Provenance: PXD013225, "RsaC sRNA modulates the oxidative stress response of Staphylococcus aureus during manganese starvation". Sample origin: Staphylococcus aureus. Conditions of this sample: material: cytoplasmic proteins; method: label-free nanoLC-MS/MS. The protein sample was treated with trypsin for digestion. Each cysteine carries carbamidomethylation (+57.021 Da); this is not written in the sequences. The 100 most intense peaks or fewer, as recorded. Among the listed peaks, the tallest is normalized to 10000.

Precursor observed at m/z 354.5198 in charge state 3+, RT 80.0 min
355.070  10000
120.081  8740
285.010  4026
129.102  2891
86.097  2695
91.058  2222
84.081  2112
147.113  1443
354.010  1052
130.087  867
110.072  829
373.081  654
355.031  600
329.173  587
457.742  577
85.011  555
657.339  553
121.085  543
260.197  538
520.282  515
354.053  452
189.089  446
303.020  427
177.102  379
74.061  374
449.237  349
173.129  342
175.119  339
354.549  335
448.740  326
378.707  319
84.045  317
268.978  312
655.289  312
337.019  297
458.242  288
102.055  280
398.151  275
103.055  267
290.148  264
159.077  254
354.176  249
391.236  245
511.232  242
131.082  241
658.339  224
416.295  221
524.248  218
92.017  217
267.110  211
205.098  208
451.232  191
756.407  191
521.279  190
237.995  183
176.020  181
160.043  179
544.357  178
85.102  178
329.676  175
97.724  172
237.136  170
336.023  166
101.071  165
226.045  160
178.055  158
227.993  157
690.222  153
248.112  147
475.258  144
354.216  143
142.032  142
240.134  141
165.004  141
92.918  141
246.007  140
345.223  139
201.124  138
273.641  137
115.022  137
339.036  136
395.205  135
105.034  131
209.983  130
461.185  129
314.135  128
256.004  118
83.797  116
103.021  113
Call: FGTVHEMIK
Assignment confidence: high
Molecular formula: C48H76N12O13S
Error: +0.0 ppm
Explained intensity: 50%
Cleavages seen: 8 of 8
Observed mass: 1060.538 Da
Peak assignments: 74.061 = y1++; 84.045 = imm. E-H2O; 84.081 = imm. K-NH3; 86.097 = imm. L/I; 102.055 = imm. E; 110.072 = imm. H; 120.081 = imm. F; 121.085 = imm. F iso1; 129.102 = y1-H2O; 130.087 = y1-NH3; 131.082 = int. GT-CO; 147.113 = y1; 159.077 = int. GT; 173.129 = int. TV-CO; 177.102 = a2; 201.124 = int. TV; 205.098 = b2; 237.136 = int. VH; 260.197 = y2; 267.110 = int. HE; 329.173 = y5++; 329.676 = y5++ iso1; 378.707 = y6++; 391.236 = y3; 395.205 = int. GTVH; 398.151 = int. HEM; 448.740 = y8-H2O++; 449.237 = y8-H2O++ iso1; 457.742 = y8++; 458.242 = y8++ iso1; 511.232 = int. HEMI; 520.282 = y4; 657.339 = y5; 658.339 = y5 iso1; 756.407 = y6